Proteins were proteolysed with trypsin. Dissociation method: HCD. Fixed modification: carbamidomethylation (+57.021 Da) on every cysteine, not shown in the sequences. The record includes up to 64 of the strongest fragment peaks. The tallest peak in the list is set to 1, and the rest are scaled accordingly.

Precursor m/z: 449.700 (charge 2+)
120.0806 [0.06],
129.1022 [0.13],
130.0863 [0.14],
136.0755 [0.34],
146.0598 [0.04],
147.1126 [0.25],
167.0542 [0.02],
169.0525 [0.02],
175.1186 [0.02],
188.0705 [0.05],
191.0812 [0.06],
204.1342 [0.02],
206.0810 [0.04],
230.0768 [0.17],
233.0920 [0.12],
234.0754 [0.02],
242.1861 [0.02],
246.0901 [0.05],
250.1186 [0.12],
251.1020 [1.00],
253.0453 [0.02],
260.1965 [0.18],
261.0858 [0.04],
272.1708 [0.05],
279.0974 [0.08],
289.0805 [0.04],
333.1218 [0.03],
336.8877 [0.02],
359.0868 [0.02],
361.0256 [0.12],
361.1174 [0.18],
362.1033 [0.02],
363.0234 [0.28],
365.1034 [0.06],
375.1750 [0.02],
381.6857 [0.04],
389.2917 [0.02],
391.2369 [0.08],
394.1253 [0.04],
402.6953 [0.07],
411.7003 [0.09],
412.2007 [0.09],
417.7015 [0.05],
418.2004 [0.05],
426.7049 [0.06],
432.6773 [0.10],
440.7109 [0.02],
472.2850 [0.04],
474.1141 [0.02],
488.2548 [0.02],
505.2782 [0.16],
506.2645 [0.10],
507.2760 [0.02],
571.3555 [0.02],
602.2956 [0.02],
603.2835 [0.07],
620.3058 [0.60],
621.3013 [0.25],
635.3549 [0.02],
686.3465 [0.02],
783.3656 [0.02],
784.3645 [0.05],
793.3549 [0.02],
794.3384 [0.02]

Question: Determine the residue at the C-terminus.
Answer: Lysine, written K.

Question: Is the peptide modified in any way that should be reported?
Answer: Yes. Modification list: deamidation on N1.

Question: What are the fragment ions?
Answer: y1-H2O (129.1022) | y1-NH3 (130.0863) | Imm-Y (136.0755) | y1 (147.1126) | int(DN) (230.0768) | y2-H2O (242.1861) | int(NM) (246.0901) | a2 (251.1020) | y2 (260.1965) | b2-H2O (261.0858) | b2 (279.0974) | int(DNM) (361.1174) | y3 (391.2369) | b3 (394.1253) | y4-NH3 (488.2548) | y4 (505.2782) | y5-H2O (602.2956) | y5-NH3 (603.2835) | y5 (620.3058) | y6 (783.3656)

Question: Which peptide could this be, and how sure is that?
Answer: N(deam)YDNMLK
Assignment confidence: 0.99